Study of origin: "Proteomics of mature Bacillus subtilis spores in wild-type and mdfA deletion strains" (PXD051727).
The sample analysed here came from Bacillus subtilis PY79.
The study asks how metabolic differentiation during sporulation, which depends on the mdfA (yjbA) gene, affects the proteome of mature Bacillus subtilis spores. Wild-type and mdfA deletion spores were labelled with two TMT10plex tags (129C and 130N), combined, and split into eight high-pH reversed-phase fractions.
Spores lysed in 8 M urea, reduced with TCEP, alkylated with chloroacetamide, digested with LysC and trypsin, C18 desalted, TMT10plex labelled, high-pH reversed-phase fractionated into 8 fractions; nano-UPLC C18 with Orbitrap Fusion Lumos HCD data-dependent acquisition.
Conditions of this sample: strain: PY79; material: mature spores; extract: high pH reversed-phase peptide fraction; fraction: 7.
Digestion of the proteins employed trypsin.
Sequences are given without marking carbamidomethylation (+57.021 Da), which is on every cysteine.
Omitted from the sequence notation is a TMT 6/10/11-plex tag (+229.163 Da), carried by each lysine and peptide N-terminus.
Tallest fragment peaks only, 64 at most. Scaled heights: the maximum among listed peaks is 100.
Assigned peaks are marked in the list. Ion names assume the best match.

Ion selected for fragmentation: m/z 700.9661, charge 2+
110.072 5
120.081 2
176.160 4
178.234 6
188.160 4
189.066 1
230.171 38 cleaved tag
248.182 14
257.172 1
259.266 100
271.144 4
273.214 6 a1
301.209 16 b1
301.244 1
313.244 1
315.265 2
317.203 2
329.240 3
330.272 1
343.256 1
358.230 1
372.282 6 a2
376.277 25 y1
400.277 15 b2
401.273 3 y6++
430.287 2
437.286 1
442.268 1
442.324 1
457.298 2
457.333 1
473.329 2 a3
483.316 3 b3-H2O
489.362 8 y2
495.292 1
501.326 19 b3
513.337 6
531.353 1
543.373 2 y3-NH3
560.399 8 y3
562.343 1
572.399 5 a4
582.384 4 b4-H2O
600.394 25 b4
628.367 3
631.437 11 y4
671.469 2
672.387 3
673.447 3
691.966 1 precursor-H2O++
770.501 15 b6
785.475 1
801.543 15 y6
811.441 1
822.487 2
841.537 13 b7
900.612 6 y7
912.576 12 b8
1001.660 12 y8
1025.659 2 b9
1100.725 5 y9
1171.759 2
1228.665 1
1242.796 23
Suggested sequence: AVTVVAAAIK
Confidence: confident
Explained intensity: 56%; Bonds covered: 8 of 9; From protein: DEAD-box ATP-dependent RNA helicase CshA (cshA, P96614); Protein positions: 412-421; Protein's organism: Bacillus subtilis; Neutral mass: 1399.918 Da; Peptide ends: one end was not made by the enzyme